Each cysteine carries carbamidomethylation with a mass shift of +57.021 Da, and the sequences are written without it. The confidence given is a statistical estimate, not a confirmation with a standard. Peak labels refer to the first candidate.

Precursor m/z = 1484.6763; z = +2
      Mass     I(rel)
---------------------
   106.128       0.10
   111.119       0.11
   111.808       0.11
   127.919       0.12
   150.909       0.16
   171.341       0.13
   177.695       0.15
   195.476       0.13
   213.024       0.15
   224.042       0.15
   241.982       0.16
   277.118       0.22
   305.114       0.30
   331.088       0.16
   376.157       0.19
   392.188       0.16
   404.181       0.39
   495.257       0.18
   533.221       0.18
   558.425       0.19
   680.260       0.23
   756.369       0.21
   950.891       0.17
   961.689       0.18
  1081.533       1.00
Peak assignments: y4 495.257 | y6 +FN 756.369 | y9 +PEV 1081.533 | b2 +(ac)-DF 305.114 | b3 +V 404.181 | b4 +E 533.221 | b5 +M(ox) 680.260 | a2 277.118 | internal VEM(ox) 376.157
Top hit: (ac)-DFVEM(ox)PSQFNESFASIPEVFNNYAK
Probability: 0.40
Runners-up: none
Neutral mass: 2967.338 Da

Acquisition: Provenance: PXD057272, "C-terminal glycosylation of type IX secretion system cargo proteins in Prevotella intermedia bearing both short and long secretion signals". This sample is of Prevotella intermedia ATCC 25611 = DSM 20706 origin. The sample was digested using trypsin. The mass spectrometer used for acquisition was Orbitrap Fusion Lumos.